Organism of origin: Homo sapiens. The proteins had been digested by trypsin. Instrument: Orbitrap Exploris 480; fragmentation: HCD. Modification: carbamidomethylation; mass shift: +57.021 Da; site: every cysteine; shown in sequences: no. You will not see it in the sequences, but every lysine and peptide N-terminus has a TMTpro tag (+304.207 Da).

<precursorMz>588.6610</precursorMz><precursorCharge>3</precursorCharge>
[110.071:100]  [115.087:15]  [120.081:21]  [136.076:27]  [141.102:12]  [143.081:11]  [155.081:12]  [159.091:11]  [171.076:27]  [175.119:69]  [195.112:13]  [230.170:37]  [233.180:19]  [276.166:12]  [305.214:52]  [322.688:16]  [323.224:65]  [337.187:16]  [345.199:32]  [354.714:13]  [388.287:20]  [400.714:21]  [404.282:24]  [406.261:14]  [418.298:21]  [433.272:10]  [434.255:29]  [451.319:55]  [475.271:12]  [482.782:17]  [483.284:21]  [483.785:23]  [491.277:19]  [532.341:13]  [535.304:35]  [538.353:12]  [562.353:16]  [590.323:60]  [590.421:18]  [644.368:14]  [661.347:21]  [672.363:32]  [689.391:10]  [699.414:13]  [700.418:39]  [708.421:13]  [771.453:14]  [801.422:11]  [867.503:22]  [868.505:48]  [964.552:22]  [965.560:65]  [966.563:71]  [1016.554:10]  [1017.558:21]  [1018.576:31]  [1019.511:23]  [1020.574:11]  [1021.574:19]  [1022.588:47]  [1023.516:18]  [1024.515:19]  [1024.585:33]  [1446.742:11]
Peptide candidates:
* Q(+0.98)THQPPAPNSLIR	0.40
Assignments:
[110.071:100](H immonium)  [115.087:15](n/a)  [120.081:21](n/a)  [136.076:27](n/a)  [141.102:12](n/a)  [143.081:11](n/a)  [155.081:12](n/a)  [159.091:11](n/a)  [171.076:27](n/a)  [175.119:69](y1)  [195.112:13](n/a)  [230.170:37](n/a)  [233.180:19](n/a)  [276.166:12](n/a)  [305.214:52](whole tag)  [322.688:16](n/a)  [323.224:65](n/a)  [337.187:16](n/a)  [345.199:32](n/a)  [354.714:13](n/a)  [388.287:20](n/a)  [400.714:21](b4²⁺)  [404.282:24](n/a)  [406.261:14](a1)  [418.298:21](n/a)  [433.272:10](n/a)  [434.255:29](b1)  [451.319:55](n/a)  [475.271:12](n/a)  [482.782:17](y9²⁺)  [483.284:21](y9²⁺+i)  [483.785:23](y9²⁺+2i)  [491.277:19](n/a)  [532.341:13](n/a)  [535.304:35](b2)  [538.353:12](n/a)  [562.353:16](n/a)  [590.323:60](n/a)  [590.421:18](n/a)  [644.368:14](a3)  [661.347:21](n/a)  [672.363:32](b3)  [689.391:10](n/a)  [699.414:13](y6)  [700.418:39](n/a)  [708.421:13](n/a)  [771.453:14](n/a)  [801.422:11](n/a)  [867.503:22](y8)  [868.505:48](n/a)  [964.552:22](y9)  [965.560:65](n/a)  [966.563:71](n/a)  [1016.554:10](n/a)  [1017.558:21](n/a)  [1018.576:31](n/a)  [1019.511:23](n/a)  [1020.574:11](n/a)  [1021.574:19](n/a)  [1022.588:47](n/a)  [1023.516:18](n/a)  [1024.515:19](n/a)  [1024.585:33](n/a)  [1446.742:11](n/a)